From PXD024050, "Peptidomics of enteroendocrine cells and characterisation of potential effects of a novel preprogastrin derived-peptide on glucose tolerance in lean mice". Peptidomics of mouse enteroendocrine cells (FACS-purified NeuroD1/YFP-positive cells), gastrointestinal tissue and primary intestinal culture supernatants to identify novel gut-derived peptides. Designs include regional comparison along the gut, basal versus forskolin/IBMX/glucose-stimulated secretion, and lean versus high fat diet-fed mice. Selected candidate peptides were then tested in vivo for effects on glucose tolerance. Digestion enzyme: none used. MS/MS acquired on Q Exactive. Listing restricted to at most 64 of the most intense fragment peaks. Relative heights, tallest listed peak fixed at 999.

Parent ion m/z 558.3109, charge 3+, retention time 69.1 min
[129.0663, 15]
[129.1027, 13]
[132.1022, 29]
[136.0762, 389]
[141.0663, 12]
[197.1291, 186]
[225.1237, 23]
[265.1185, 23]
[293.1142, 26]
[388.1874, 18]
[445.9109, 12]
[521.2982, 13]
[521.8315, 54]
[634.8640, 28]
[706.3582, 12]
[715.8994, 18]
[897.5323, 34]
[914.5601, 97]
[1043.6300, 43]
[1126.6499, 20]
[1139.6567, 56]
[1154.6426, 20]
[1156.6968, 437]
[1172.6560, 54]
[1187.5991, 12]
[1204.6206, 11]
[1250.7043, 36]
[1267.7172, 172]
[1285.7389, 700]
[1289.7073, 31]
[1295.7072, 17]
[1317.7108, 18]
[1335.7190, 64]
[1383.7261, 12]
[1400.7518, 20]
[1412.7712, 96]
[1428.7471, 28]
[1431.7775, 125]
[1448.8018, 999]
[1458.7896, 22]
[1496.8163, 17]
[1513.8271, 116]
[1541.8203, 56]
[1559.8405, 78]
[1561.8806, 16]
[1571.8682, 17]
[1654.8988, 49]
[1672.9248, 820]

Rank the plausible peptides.
[Gln->pyro-Glu]-QLYENKPRRPYIL
How sure: 0.99

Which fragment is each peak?
y1 132.1022, imm(Y) 136.0762, a2 197.1291, b2 225.1237, internal YE-CO 265.1185, internal YE 293.1142, b3 388.1874, y12³⁺ 521.2982, y8²⁺ 521.8315, y10-NH3²⁺ 634.8640, b11-NH3²⁺ 706.3582, y11-H2O²⁺ 715.8994, y7-NH3 897.5323, y7 914.5601, y9 1156.6968, y10 1285.7389, a11 1400.7518, b11 1428.7471, y11-NH3 1431.7775, y11 1448.8018, a12 1513.8271, b12 1541.8203, y12 1561.8806, precursor 1672.9248